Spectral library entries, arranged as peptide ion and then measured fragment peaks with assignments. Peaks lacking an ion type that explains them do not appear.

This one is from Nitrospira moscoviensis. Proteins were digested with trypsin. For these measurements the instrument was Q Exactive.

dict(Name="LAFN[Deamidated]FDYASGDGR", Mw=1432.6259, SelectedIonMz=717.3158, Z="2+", peak_list={112.087: (2, "immonium R-NH3"), 120.080: (100, "immonium F"), 136.075: (5, "immonium Y"), 157.133: (28, "a2+"), 175.118: (5, "y1+"), 185.127: (27, "b2+"), 191.117: (9, "AF-CO internal"), 215.113: (3, "y2-NH3+"), 219.111: (3, "AF internal"), 232.139: (48, "y2+"), 235.106: (16, "YA internal"), 263.101: (19, "FN[Deamidated] internal"), 279.095: (2, "DY internal"), 334.135: (2, "AFN[Deamidated] internal"), 350.133: (2, "DYA internal"), 378.128: (11, "N[Deamidated]FD internal"), 404.187: (5, "y4+"), 410.170: (2, "FN[Deamidated]F internal"), 474.191: (2, "y5-NH3+"), 491.218: (14, "y5+"), 525.193: (5, "FN[Deamidated]FD internal"), 562.254: (26, "y6+"), 725.316: (35, "y7+"), 822.327: (2, "y8-H2O+"), 840.342: (31, "y8+"), 987.411: (19, "y9+"), 1085.418: (3, "y10-NH3+"), 1102.435: (25, "y10+"), 1249.504: (7, "y11+")})
Reliability: confident, 99%

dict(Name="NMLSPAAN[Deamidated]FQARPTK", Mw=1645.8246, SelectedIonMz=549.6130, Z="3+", peak_list={120.080: (51, "immonium F"), 129.101: (41, "y1-H2O+"), 147.112: (32, "y1+"), 218.094: (100, "a2+"), 240.132: (39, "PAA internal"), 246.089: (72, "b2+"), 256.127: (39, "SPA internal"), 355.160: (54, "PAAN[Deamidated] internal"), 359.173: (24, "b3+"), 481.759: (22, "y8++"), 517.274: (24, "y9++"), 572.350: (32, "y5+"), 601.317: (63, "y11++"), 700.399: (46, "y6+"), 847.474: (90, "y7+"), 1033.538: (62, "y9+"), 1104.572: (27, "y10+")})
Reliability: confident, 99%

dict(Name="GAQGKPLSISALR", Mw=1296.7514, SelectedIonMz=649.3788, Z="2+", peak_list={101.071: (39, "a2+"), 129.065: (14, "b2+"), 175.118: (11, "y1+"), 183.148: (5, "PL-CO internal"), 186.087: (7, "QG internal"), 186.123: (18, "GK internal"), 200.102: (3, "AQ internal"), 211.143: (3, "PL internal"), 257.123: (9, "b3+"), 297.120: (3, "b4-NH3+"), 314.146: (10, "b4+"), 314.182: (4, "QGK internal"), 428.763: (4, "y8++"), 446.270: (4, "y4+"), 559.358: (2, "y5+"), 576.346: (2, "y11-H2O++"), 576.838: (4, "y11-NH3++"), 646.385: (7, "y6+"), 759.470: (5, "y7+"), 838.510: (3, "y8-H2O+"), 839.496: (3, "y8-NH3+"), 856.520: (100, "y8+"), 984.618: (4, "y9+"), 1041.634: (11, "y10+")})
Reliability: confident, 99%

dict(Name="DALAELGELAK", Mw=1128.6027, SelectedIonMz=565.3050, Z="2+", peak_list={84.081: (8, "immonium K-NH3"), 86.097: (100, "immonium L/I"), 102.055: (5, "immonium E"), 129.102: (8, "y1-H2O+"), 130.086: (5, "y1-NH3+"), 147.113: (7, "y1+"), 159.076: (8, "a2+"), 187.071: (12, "b2+"), 201.086: (3, "AE internal"), 201.123: (10, "y2-NH3+"), 218.150: (3, "y2+"), 300.154: (12, "b3+"), 331.232: (4, "y3+"), 371.187: (3, "b4+"), 517.302: (4, "y5+"), 741.407: (3, "y7-H2O+"), 759.414: (4, "y7+"), 830.448: (5, "y8+")})
Reliability: confident, 99%

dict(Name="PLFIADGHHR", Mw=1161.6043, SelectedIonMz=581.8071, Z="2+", peak_list={86.096: (14, "immonium L/I"), 110.071: (24, "immonium H"), 120.080: (13, "immonium F"), 175.118: (16, "y1+"), 183.148: (100, "a2+"), 211.143: (60, "b2+"), 358.211: (34, "b3+"), 506.256: (63, "y4+"), 621.284: (14, "y5+"), 692.317: (35, "y6+"), 805.401: (26, "y7+"), 952.463: (27, "y8+")})
Reliability: confident, 99%